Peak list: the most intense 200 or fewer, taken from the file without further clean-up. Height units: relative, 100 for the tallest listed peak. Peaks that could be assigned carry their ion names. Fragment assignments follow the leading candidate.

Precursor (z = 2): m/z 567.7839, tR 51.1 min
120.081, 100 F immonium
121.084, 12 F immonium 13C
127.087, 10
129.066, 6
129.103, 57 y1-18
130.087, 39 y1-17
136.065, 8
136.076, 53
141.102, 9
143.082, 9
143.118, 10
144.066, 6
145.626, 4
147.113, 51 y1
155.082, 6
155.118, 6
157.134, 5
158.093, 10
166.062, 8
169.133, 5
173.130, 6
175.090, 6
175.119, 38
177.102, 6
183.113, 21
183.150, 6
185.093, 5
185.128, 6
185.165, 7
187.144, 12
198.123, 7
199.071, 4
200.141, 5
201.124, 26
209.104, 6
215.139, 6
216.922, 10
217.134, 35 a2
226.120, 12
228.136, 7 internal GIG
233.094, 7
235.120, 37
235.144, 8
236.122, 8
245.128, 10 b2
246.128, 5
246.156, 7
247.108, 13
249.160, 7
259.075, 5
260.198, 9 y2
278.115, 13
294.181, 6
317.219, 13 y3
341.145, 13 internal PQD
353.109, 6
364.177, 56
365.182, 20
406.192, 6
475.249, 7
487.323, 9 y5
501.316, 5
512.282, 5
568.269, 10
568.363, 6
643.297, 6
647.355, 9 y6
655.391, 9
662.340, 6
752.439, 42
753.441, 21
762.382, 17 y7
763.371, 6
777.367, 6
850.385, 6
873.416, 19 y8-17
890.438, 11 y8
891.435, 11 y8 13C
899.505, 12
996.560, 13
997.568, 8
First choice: FPQDC(+57.02)GIGIK - near certain
Modifications: carbamidomethylation on C5; Monoisotopic mass: 1133.5539 Da; Precursor mass error: -0.6 ppm; Share of listed intensity explained: 37%; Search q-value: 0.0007; Organism: Proteus mirabilis; Observed mass: 1133.553 Da; Order taken from the database: F1-P2, G6-I7

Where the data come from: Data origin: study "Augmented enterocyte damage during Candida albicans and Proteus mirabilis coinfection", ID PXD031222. Organisms in this study: Candida albicans and Proteus mirabilis HI4320. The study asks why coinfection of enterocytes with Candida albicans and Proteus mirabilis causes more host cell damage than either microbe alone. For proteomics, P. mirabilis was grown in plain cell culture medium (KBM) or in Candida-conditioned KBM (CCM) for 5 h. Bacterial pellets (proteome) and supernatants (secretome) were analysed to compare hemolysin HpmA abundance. Sample conditions: strain: HI4320; medium: KBM cell culture medium; treatment: none (unconditioned medium); time: 5 h. Protein cleavage by trypsin. The mass spectrometer used for acquisition was Q Exactive HF.